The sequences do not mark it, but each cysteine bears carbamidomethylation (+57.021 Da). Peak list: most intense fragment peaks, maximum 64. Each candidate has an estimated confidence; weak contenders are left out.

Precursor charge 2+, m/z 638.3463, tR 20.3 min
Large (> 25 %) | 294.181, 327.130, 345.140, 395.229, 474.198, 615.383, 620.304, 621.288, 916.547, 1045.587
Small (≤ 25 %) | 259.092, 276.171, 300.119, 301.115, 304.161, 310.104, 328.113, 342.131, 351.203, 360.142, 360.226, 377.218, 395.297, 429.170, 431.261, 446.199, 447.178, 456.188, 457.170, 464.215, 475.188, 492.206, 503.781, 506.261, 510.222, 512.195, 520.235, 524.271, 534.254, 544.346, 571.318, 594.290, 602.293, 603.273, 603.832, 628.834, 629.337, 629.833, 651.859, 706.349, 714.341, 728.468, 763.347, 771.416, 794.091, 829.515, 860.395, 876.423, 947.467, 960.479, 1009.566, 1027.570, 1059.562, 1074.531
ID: TEESTLAIAGGVK
Chance of being right: 99%
Formula: C54H94N14O21
Calculated mass: 1274.6718 Da
Mass error: +4.9 ppm
Matched intensity: 24%
Bonds covered: 8 of 12
From protein: Polyketide synthase type I (MXAN_4300, Q1D4E8)
Position in protein: 225-237
Observed mass: 1274.678 Da
Residues the ladder does not order: T1-E2, G10-K13
Peaks accounted for:
ion	m/z
b3-H2O	342.131
b3	360.142
y4	360.226
y5	431.261
y6	544.346
y7	615.383
parent-H2O(2+)	629.337
parent-NH3(2+)	629.833
y8	728.468
y9	829.515
y10	916.547
y11-H2O	1027.570
y11	1045.587

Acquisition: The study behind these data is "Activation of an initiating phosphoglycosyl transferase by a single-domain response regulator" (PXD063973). Sample: Myxococcus xanthus DK 1622. The study asks how the phosphorylated single-domain response regulator EpsW activates exopolysaccharide biosynthesis in Myxococcus xanthus. It compares whole-cell proteomes of an epsW deletion mutant and wild type, and uses MiniTurbo proximity labelling (mTurbo-EpsW versus an sfGFP-mTurbo control) in wild type, difE and difD difG mutant backgrounds to find EpsW interaction partners. Recorded for this sample: strain: DK1622 background; material: cells. The protein sample was treated with trypsin for digestion. MS/MS on Orbitrap Exploris 480, fragmentation by HCD.